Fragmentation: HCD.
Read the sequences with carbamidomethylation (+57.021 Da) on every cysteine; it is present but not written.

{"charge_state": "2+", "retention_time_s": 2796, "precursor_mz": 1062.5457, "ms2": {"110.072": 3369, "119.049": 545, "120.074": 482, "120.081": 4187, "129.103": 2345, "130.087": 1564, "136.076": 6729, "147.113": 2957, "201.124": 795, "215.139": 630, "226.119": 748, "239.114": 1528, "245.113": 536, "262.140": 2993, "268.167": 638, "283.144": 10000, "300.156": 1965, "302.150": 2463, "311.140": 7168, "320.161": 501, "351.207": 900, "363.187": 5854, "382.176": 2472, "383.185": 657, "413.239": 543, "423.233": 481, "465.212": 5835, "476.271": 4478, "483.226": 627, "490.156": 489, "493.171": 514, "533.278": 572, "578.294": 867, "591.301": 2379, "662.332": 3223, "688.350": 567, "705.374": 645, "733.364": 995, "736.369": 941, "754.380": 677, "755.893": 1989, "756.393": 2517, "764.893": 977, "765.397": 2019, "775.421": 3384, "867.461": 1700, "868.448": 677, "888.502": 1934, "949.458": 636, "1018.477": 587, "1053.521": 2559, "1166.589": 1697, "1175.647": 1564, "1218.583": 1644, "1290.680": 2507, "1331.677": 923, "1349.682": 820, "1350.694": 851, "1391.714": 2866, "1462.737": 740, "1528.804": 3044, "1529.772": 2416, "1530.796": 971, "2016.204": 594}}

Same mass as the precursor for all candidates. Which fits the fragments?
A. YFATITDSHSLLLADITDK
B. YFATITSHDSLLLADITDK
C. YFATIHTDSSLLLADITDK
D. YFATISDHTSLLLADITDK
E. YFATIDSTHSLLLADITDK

Final answer: C, YFATIHTDSSLLLADITDK. Compare the matched b and y ions: 15 for A, 15 for B, 20 for C, 15 for D and 15 for E.

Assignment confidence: very strong
Marked peaks:
110.072,immonium H
120.081,immonium F
129.103,y1-H2O
130.087,y1-NH3
136.076,immonium Y
147.113,y1
201.124,internal SL
215.139,internal TI
239.114,internal HT
245.113,y2-NH3
262.140,y2
283.144,a2
300.156,internal LAD
302.150,internal FAT-H2O
311.140,b2
320.161,internal FAT
363.187,y3
382.176,b3
413.239,internal LLAD
423.233,internal ATIH
465.212,b4-H2O
476.271,y4
483.226,b4
578.294,b5-H2O
591.301,y5
662.332,y6
705.374,a6
733.364,b6
755.893,y14-H2O 2+
756.393,y14-NH3 2+
764.893,y14 2+
775.421,y7
888.502,y8
949.458,b8
1018.477,b9-H2O
1053.521,p-H2O 2+
1175.647,y11
1218.583,b11-H2O
1290.680,y12
1331.677,b12-H2O
1349.682,b12
1350.694,b12 13C
1391.714,y13
1462.737,b13
1528.804,y14